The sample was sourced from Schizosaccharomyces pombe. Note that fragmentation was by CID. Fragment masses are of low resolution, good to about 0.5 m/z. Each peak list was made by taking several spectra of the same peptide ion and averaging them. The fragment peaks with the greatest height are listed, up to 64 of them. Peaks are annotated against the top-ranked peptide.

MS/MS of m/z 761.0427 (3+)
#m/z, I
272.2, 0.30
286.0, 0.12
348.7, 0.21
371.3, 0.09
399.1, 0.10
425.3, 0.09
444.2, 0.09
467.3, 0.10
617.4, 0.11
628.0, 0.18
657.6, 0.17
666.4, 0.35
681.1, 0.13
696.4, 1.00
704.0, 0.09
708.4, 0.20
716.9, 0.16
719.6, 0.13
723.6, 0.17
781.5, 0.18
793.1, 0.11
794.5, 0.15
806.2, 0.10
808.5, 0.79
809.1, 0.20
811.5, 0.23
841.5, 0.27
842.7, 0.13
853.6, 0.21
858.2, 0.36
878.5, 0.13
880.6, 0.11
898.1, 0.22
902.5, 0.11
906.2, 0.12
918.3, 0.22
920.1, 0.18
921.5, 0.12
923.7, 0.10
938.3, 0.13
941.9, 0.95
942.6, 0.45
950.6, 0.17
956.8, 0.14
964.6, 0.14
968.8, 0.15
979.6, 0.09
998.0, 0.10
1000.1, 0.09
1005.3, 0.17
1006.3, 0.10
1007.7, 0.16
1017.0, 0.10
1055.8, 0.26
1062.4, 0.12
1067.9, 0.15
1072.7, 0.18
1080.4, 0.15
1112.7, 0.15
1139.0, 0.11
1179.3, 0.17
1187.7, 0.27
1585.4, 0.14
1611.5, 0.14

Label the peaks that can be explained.
- y2, 272.2
- y6²⁺, 348.7
- a4, 371.3
- b7, 666.4
- y6, 696.4
- b8, 781.5
- y13²⁺, 808.5
- y7, 811.5
- y14²⁺, 858.2
- y16²⁺, 941.9
- y19²⁺, 1112.7

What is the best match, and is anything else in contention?
GLDIPAVDWIVQYDPPDDPR (0.99)